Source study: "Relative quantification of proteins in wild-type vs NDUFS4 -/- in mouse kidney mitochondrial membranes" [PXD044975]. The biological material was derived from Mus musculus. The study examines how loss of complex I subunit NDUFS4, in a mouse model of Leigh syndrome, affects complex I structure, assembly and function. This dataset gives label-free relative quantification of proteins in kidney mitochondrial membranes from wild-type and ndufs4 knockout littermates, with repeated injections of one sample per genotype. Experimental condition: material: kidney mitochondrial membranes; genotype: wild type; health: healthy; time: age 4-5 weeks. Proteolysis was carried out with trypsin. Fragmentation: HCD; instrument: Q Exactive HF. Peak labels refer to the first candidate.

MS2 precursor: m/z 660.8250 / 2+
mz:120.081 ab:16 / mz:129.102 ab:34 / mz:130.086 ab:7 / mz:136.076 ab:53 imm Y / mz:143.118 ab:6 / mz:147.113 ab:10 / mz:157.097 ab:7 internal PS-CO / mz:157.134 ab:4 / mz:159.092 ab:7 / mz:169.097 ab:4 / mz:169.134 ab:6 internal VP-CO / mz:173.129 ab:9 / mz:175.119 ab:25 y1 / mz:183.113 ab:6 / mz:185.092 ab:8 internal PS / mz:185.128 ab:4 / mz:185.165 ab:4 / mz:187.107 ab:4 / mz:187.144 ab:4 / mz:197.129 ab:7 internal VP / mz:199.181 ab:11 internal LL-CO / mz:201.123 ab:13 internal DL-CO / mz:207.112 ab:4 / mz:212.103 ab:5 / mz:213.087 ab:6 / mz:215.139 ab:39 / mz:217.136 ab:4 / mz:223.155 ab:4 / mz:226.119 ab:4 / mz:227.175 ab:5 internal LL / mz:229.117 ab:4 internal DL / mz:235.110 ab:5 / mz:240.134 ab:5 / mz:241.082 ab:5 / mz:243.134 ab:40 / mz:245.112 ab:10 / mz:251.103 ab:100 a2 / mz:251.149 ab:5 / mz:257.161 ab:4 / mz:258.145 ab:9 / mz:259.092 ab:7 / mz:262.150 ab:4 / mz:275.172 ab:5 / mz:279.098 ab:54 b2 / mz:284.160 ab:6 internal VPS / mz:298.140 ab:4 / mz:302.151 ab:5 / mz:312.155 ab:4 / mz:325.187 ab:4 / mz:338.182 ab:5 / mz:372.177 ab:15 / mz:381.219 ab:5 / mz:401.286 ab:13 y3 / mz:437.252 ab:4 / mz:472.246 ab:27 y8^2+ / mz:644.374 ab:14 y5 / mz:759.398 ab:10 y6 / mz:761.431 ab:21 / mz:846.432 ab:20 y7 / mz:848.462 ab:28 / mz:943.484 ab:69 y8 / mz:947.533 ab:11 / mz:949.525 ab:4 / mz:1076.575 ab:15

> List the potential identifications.
  DYVPSDQDLLR (0.99)

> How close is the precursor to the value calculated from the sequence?
A theoretical m/z of 660.8251 puts the error at -0.2 ppm.

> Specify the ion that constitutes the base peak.
Peak at m/z 251.103, assigned a2: the first 2 residues (DY), charge 1+, minus CO.

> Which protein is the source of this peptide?
Guanine nucleotide-binding protein G(s) subunit alpha isoforms XLas (Gnas, Q6R0H7), residues 928 to 938.